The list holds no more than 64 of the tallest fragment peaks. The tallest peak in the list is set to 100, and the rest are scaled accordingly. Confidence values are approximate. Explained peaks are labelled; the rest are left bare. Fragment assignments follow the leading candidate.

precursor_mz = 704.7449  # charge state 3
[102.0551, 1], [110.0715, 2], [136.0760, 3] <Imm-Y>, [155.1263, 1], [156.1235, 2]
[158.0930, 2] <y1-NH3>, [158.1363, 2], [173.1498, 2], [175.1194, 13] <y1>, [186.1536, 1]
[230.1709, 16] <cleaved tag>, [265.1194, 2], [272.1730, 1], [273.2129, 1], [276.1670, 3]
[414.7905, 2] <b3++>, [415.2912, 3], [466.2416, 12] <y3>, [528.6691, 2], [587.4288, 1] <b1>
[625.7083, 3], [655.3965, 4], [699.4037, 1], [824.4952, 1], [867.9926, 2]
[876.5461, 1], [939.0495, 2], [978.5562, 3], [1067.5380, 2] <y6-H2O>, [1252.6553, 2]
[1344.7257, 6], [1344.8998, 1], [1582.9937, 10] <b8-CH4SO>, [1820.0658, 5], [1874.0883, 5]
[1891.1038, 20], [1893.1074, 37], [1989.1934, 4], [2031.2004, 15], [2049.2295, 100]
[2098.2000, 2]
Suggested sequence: (+229.16)-K(+229.16)LQAQM(+15.99)K(+229.16)DYQR 90%
PTMs: a TMT 6/10/11-plex tag on the N-terminus, a TMT 6/10/11-plex tag on K1, oxidation on M6 and a TMT 6/10/11-plex tag on K7; Precursor error: -0.1 ppm; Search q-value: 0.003; Protein's organism: Homo sapiens; Measured neutral mass: 2111.213 Da; Residues the ladder does not order: L2-Q3, A4-D8, Y9-Q10

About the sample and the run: The specimen is from Homo sapiens. Digestion of the proteins employed trypsin. Instrument for these spectra: Q Exactive HF-X. Where isotope peaks gave a fragment's charge, it was converted to its singly charged m/z.